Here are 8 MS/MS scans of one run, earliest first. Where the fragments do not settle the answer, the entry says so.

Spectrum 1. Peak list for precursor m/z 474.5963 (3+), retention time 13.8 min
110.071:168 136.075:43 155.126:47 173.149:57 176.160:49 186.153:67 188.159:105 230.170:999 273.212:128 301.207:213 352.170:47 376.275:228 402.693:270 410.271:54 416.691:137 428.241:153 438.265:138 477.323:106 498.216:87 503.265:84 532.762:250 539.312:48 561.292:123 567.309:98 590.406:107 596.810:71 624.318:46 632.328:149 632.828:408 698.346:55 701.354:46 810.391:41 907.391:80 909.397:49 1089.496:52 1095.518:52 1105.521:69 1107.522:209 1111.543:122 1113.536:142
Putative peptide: [TMT6plex]-AHENEITK[TMT6plex] and a sodium ion in place of a proton (+21.982 Da), position not fixed by the fragments
Conf.: very likely
Assignments:
110.07	Imm-H
230.17	cleaved tag
273.21	a1
301.21	b1
376.28	y1
410.27	a2
416.69	b5(2+)
428.24	y5(2+)
438.27	b2
477.32	y2
539.31	a3
561.29	y7(2+)
567.31	b3
590.41	y3

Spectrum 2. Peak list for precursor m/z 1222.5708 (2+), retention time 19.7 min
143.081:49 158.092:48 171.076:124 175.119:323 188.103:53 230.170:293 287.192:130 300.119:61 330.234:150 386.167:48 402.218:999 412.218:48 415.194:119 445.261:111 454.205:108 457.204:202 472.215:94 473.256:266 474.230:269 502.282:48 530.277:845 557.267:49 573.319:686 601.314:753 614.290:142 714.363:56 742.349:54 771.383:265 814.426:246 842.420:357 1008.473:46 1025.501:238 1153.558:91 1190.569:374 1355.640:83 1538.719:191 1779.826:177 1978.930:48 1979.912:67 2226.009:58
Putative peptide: [TMT6plex]-GDAGAP[Oxidation]GAP[Oxidation]GSQGAP[Oxidation]GLQGM[Oxidation]P[Oxidation]GER
Conf.: toss-up
Assignments:
143.08	internal P[Oxidation]G-CO
158.09	y1-NH3
171.08	internal P[Oxidation]G
175.12	y1
230.17	cleaved tag
287.19	b1
300.12	internal P[Oxidation]GE
386.17	internal P[Oxidation]GSQ
402.22	b2
412.22	internal P[Oxidation]GLQ
445.26	a3
457.20	y4-NH3
473.26	b3
474.23	y4
502.28	a4
530.28	b4
557.27	y5-CH4SO
573.32	a5
601.31	b5
614.29	y6-CH4SO
714.36	b6
742.35	y7-CH4SO
771.38	b7
814.43	a8
842.42	b8
1025.50	y10-CH4SO
1153.56	y12-CH4SO
1190.57	p-CH4SO(2+)
1355.64	b14
1538.72	y16-CH4SO
1779.83	y19-CH4SO
1978.93	y22-CH4SO

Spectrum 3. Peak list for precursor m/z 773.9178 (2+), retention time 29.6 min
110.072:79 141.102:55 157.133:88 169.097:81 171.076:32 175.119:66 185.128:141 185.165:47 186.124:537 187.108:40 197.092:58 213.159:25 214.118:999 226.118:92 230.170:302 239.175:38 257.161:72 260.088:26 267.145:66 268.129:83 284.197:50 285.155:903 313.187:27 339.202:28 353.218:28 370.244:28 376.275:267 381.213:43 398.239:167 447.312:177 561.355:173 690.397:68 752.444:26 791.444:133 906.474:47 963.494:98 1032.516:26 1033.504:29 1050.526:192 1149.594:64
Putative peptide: NVALVSGDTENAK[TMT6plex]
Conf.: near certain
Assignments:
157.13	internal AL-CO
169.10	internal VS-H2O
185.13	internal AL
185.17	internal LV-CO
186.12	a2
187.11	internal VS
197.09	b2-NH3
213.16	internal LV
214.12	b2
230.17	cleaved tag
257.16	a3
260.09	internal SGD
267.15	b3-H2O
268.13	b3-NH3
284.20	internal VAL
285.16	b3
370.24	a4
376.28	y1
381.21	b4-NH3
398.24	b4
447.31	y2
561.36	y3
690.40	y4
791.44	y5
906.47	y6
963.49	y7
1032.52	y8-H2O
1033.50	y8-NH3
1050.53	y8
1149.59	y9

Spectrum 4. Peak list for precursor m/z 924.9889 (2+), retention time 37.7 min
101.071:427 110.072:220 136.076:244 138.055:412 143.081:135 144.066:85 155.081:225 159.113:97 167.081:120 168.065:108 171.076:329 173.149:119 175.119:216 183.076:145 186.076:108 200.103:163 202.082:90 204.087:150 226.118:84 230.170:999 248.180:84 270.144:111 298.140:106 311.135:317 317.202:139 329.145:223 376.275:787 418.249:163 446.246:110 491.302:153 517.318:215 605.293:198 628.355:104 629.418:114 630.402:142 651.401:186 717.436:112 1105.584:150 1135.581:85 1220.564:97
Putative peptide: [TMT6plex]-SEPIPESNDGPVK[TMT6plex] + a sodium ion in place of a proton (+21.982 Da) (site open)
Conf.: toss-up
Assignments:
230.17	cleaved tag
317.20	b1
376.28	y1
418.25	a2
446.25	b2
629.42	y4
1220.56	b9

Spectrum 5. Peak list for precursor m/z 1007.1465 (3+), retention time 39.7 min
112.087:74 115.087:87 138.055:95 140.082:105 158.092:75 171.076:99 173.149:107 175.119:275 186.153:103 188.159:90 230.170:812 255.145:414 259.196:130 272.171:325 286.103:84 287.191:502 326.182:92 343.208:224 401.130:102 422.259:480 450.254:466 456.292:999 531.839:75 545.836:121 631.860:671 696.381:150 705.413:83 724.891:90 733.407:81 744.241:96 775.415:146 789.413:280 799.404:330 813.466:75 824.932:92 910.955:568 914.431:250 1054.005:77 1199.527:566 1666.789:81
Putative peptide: [TMT6plex]-GYP[Oxidation]GLK[TMT6plex]GDEGEAGDP[Oxidation]GDDNNDIAPR
Conf.: likely
Assignments:
112.09	Imm-R-NH3
158.09	y1-NH3
171.08	internal P[Oxidation]G
175.12	y1
230.17	cleaved tag
255.15	y2-NH3
259.20	a1
272.17	y2
286.10	internal GDP[Oxidation]
287.19	b1
326.18	y3-NH3
343.21	y3
401.13	internal DP[Oxidation]GD
422.26	a2
450.25	b2
456.29	y4
545.84	b6(2+)
631.86	b8(2+)
696.38	b9(2+)
705.41	a5
724.89	b10(2+)
733.41	b5
789.41	b11(2+)
799.40	y7
813.47	internal P[Oxidation]GLK[TMT6plex]GD
824.93	b12(2+)
910.96	b14(2+)
914.43	y8
1199.53	y11

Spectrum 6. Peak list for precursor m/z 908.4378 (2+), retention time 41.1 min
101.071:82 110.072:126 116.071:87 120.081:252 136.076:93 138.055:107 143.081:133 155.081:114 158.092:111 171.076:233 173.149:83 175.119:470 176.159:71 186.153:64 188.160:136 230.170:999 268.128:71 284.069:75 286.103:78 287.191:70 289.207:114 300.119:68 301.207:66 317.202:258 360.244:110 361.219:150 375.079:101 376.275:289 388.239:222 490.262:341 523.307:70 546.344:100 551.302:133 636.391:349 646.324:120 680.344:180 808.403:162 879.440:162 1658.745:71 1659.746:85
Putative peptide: [TMT6plex]-SAYEQAFQGDESVR
Conf.: near certain
Assignments:
101.07	Imm-Q
120.08	Imm-F
136.08	Imm-Y
158.09	y1-NH3
175.12	y1
230.17	cleaved tag
289.21	a1
317.20	b1
360.24	a2
361.22	y3
388.24	b2
490.26	y4
523.31	a3
551.30	b3
680.34	b4
808.40	b5
879.44	b6

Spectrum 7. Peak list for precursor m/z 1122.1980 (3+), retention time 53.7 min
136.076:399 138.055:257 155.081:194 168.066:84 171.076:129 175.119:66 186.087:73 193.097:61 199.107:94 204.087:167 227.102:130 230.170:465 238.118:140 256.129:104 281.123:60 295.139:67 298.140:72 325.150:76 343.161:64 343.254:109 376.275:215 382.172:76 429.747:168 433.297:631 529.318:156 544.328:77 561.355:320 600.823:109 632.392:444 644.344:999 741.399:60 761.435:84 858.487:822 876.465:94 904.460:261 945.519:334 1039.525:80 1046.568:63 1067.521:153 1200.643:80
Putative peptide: [TMT6plex]-LGEDPYYTEN[Deamidated]GGGQGYSSGPGTSPEAQGK[TMT6plex] as its M+2 isotope
Conf.: very likely
Assignments:
136.08	Imm-Y
155.08	internal GP
186.09	internal GQ
199.11	internal PE-CO
227.10	internal PE
230.17	cleaved tag
238.12	internal PGT-H2O
256.13	internal PGT
298.14	internal PEA
343.16	internal PGTS
343.25	b1
376.28	y1
429.75	y6(2+)
433.30	y2
529.32	b3
544.33	y3-NH3
561.36	y3
600.82	y10(2+)
632.39	y4
644.34	b4
741.40	b5
761.44	y5
858.49	y6
876.47	a6
904.46	b6
945.52	y7
1039.53	a7
1046.57	y8
1067.52	b7
1200.64	y10

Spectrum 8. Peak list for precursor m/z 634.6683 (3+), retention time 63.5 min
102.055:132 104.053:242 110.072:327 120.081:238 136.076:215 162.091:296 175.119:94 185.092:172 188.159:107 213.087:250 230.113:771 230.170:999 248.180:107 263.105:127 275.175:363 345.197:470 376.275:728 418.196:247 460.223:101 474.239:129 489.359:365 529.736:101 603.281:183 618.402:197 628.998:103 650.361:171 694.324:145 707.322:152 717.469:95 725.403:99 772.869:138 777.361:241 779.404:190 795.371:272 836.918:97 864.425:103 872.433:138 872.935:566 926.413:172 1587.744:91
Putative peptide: unassigned

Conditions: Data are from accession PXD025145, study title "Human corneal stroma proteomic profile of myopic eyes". The sample was obtained from Homo sapiens. The sample: run type: fraction series; material: corneal stroma tissue (surgical lenticule); clinical group: myopia; tmt channels: low myopia (3 pools) and high myopia (3 pools); fraction: fraction 2. Digestion was done with trypsin. Run on Q Exactive, fragmented with HCD.